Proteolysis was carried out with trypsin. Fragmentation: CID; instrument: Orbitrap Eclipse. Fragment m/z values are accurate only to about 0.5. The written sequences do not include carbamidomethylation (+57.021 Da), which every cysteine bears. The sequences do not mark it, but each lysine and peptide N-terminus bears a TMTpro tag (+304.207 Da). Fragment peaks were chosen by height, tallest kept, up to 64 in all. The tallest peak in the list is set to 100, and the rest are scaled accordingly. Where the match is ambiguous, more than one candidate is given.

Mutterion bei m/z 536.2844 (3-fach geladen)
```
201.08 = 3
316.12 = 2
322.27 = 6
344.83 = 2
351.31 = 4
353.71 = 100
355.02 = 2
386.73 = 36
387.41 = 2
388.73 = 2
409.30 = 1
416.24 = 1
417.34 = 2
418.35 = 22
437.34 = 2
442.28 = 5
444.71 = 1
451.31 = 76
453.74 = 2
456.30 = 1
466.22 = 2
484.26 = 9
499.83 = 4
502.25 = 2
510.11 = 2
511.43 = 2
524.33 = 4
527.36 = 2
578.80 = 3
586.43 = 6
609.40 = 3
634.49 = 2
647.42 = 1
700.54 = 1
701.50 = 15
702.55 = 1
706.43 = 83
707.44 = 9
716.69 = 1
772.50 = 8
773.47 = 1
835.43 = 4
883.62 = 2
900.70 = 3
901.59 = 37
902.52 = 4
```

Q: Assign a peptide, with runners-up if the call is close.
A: {"IPADAEPASEFR": 0.99}

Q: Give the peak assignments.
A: 322.27 = y2, 451.31 = y3, 609.40 = y5, 706.43 = y6, 353.71 = y6^2, 835.43 = y7, 453.74 = y8^2, 586.43 = b3, 701.50 = b4, 772.50 = b5, 901.59 = b6, 499.83 = b7^2, 578.80 = b9^2, 344.83 = y6-H2O^2, 442.28 = b6-H2O^2, 418.35 = b1 or y7^2, 702.55 = b4 13C, 707.44 = y6 13C, 773.47 = b5 13C, 902.52 = b6 13C

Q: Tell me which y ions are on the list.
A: y2, y3, y5, y6, y7 and y8.

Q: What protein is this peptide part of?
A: Glutamine--fructose-6-phosphate aminotransferase [isomerizing] (glmS, A0A5P2AX03), residues 322 to 333.